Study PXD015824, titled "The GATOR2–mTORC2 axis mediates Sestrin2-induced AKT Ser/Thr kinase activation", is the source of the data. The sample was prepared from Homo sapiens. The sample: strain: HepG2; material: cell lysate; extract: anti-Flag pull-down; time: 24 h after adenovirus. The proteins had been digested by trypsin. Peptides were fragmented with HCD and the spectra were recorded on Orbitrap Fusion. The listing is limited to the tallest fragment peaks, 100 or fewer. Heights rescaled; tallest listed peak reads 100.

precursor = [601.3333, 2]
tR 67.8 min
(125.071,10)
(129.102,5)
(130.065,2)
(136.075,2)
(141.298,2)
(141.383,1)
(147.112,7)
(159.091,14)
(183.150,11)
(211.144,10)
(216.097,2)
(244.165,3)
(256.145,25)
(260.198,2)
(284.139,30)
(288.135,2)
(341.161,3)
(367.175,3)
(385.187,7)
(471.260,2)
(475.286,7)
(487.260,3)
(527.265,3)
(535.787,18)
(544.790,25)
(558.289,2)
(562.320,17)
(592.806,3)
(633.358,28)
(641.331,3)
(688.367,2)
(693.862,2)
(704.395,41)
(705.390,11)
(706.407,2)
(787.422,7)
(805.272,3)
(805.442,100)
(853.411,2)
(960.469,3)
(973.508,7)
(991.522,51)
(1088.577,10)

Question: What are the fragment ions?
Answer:
147.112  y1
260.198  y2
475.286  y4
562.320  y5
633.358  y6
704.395  y7
805.442  y8
991.522  y9
1088.577  y10
544.790  y10^2+
211.144  b2
129.102  y1-18
973.508  y9-18
487.260  y9-18^2+
535.787  y10-18^2+
183.150  a2
216.097  int(SQ)
256.145  int(PW-28)
284.139  int(PW)
288.135  int(WT)
367.175  int(PWT-18)
385.187  int(PWT)
527.265  int(PWTAA)
159.091  imm. W

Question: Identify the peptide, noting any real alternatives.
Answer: IPWTAASSQLK
Posterior probability: 99%
Alternative assignments: none in contention

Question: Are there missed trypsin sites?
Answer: It has none.

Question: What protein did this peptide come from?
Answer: SRA stem-loop-interacting RNA-binding protein, mitochondrial (SLIRP, Q9GZT3), residues 26 to 36.

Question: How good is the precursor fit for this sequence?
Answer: A theoretical m/z of 601.3324 puts the error at +1.5 ppm.

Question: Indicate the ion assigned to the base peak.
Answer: m/z 805.442 corresponds to y8, i.e. the last 8 residues (TAASSQLK), charge 1+.